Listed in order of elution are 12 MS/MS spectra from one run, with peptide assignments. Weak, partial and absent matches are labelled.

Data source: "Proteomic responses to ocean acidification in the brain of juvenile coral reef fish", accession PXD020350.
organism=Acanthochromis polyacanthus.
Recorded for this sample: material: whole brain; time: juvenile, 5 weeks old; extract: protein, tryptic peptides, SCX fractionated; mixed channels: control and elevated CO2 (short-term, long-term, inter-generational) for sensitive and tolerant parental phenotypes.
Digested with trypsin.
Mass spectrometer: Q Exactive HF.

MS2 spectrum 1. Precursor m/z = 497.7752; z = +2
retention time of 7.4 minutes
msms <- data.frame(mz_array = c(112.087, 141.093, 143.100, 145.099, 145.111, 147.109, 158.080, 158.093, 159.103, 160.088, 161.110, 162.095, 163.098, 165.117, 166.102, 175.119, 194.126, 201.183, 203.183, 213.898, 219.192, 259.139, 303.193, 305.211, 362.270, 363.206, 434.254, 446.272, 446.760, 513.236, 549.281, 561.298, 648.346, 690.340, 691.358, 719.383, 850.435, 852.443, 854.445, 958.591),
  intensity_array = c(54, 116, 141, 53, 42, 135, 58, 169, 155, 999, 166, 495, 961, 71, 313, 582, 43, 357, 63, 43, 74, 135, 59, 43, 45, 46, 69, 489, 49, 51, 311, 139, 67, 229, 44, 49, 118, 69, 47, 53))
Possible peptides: unknown
Observed mass: 993.536 Da

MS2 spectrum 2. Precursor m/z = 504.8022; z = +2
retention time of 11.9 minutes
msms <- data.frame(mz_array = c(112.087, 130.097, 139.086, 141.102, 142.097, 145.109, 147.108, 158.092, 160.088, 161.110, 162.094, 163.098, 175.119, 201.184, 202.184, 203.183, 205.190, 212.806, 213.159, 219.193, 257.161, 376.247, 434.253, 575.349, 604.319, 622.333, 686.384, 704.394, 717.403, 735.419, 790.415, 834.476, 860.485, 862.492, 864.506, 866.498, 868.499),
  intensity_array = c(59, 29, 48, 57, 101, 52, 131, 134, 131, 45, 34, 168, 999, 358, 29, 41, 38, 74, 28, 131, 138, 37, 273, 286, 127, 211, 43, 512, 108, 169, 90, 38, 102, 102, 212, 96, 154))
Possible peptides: unidentified
Observed mass: 1007.590 Da

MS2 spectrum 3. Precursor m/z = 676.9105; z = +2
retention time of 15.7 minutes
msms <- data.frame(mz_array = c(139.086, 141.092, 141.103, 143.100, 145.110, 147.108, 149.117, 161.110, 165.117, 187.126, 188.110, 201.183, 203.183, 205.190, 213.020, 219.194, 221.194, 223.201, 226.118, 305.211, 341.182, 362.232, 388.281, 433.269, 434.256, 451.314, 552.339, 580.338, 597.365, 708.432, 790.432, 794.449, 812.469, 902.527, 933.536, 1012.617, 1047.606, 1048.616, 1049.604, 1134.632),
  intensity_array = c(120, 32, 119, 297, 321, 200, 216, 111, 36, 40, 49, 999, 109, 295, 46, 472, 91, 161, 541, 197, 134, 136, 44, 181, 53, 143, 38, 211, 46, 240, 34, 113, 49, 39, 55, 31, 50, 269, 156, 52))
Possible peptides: none found
Observed mass: 1351.806 Da

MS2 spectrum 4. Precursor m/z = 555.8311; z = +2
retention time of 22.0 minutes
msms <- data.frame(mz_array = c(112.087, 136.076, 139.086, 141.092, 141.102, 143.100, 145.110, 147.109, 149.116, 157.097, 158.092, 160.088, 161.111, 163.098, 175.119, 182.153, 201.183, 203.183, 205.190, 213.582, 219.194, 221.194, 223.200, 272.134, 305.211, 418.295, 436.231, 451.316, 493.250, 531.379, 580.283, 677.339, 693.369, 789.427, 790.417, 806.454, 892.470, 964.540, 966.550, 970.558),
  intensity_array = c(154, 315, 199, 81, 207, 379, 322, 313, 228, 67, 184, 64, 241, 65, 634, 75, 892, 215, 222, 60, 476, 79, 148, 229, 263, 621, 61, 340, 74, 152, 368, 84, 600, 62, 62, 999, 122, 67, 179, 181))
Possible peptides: {"[iTRAQ8plex]-IISGFNR": "good"}
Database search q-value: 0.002; Observed mass: 1109.648 Da
Assignments:
y1	175.119
y3	436.231
y4	493.250
y5	580.283
y6	693.369
b1	418.295
b2	531.379
y1-NH3	158.092
y2-NH3	272.134
imm. R-NH3	112.087
cleaved tag	305.211

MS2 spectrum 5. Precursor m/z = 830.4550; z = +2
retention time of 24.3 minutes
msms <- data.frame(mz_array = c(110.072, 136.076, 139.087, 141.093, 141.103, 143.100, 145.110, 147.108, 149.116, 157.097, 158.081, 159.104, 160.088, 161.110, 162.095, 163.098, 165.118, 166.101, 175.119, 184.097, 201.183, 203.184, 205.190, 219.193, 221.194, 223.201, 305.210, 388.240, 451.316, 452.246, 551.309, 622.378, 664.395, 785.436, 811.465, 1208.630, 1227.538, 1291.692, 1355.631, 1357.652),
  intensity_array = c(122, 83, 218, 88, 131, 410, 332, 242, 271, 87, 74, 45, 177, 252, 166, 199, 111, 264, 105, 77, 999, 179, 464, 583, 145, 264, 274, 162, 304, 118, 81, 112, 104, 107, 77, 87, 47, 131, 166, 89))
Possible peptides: {"[iTRAQ8plex]-M[Oxidation]YLFYGNK[iTRAQ8plex]": "good"}
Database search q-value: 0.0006; Protein match: AP-2 complex subunit alpha (A0A3Q1FPB4); Residues: 733-740; Observed mass: 1658.895 Da
Assignments:
y1	451.316
y3	622.378
y4	785.436
b1	452.246
b2-CH4SO	551.309
b3-CH4SO	664.395
b4-CH4SO	811.465
imm. Y	136.076

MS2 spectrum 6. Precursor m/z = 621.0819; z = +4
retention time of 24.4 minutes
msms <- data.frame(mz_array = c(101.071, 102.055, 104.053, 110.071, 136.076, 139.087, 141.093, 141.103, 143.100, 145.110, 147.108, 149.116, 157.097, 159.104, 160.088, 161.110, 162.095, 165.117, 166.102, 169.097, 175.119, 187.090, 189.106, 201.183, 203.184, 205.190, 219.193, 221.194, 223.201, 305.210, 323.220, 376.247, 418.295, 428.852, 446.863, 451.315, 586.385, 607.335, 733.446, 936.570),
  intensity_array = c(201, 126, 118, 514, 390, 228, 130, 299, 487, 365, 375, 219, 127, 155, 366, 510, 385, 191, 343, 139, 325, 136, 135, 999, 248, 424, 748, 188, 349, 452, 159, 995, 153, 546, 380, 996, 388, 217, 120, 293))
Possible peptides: {"[iTRAQ8plex]-APIFNPAVGVHEAEM[Oxidation]M[Oxidation]K[iTRAQ8plex]": "good"}
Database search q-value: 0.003; Protein match: NAD(P) transhydrogenase, mitochondrial (A0A3Q1H1D4); Residues: 131-147; Observed mass: 2480.298 Da
Assignments:
y1	451.315
b1	376.247
b3	586.385
b4	733.446
imm. E	102.055
imm. M	104.053
imm. H	110.071

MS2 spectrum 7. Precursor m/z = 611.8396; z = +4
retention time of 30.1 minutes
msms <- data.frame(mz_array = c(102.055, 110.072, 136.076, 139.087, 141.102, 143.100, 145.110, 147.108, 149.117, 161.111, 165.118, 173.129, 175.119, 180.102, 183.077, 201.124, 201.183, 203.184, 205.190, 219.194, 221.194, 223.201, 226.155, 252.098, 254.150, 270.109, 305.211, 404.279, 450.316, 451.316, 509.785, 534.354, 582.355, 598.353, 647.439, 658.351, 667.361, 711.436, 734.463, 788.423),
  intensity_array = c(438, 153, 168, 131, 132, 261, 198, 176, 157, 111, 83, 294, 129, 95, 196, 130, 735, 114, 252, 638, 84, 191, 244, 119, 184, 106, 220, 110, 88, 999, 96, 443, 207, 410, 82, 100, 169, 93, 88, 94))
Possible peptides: {"[iTRAQ8plex]-TIRPMDVESIEASLM[Oxidation]K[iTRAQ8plex]": "good"}
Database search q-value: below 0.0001; Observed mass: 2443.329 Da
Assignments:
y1	451.316
y2	598.353
y3	711.436
b6++	509.785
b9++	667.361
b11++	788.423
y2-CH4SO	534.354
y3-CH4SO	647.439
b9-H2O++	658.351
imm. E	102.055
cleaved tag	305.211

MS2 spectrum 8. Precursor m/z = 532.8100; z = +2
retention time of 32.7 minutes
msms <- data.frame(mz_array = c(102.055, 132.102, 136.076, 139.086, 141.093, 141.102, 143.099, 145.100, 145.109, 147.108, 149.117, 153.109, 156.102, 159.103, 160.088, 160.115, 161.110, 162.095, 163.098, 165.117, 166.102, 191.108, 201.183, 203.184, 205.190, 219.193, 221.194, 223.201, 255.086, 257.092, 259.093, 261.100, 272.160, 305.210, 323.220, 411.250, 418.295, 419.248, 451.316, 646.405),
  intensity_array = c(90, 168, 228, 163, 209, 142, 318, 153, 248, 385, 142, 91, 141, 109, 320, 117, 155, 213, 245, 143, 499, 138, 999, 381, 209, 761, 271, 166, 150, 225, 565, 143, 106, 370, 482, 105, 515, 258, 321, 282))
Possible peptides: unassigned
Observed mass: 1063.605 Da

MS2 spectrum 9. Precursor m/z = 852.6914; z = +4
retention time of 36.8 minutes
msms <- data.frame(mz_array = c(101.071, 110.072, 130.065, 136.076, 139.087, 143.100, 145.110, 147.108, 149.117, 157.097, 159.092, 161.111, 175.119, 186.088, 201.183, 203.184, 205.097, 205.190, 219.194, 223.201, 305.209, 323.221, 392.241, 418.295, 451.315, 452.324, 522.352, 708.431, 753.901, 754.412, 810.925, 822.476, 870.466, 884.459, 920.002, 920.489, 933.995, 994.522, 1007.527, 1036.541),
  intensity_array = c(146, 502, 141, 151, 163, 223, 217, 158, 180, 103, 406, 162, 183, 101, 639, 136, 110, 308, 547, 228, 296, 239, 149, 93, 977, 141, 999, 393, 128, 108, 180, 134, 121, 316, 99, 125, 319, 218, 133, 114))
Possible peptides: unidentified
Observed mass: 3406.736 Da

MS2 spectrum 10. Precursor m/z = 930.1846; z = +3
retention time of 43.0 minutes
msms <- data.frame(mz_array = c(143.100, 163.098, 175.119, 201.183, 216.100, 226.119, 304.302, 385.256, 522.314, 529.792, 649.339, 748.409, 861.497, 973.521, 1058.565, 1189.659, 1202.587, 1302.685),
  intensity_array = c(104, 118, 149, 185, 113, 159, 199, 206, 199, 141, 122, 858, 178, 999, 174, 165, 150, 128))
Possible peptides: not identified
Observed mass: 2787.532 Da

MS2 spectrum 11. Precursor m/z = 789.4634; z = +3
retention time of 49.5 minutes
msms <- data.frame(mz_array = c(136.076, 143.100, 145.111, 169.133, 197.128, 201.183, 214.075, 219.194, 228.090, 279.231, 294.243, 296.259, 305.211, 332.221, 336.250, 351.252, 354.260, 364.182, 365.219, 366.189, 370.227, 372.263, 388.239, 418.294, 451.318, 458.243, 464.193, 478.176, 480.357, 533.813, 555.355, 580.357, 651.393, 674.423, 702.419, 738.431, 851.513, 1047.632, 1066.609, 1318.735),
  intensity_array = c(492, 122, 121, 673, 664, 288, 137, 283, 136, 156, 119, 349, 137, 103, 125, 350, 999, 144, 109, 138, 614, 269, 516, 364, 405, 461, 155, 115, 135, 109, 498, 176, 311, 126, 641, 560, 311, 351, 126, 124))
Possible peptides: unassigned
Observed mass: 2365.368 Da

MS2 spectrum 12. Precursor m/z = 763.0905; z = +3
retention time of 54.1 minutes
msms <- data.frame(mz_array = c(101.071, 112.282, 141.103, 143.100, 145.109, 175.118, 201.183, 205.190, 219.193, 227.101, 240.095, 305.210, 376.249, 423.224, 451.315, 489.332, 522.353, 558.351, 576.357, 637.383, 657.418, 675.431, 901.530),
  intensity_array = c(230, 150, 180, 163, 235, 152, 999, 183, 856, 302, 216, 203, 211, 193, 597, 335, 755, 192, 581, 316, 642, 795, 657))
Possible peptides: unknown
Observed mass: 2286.250 Da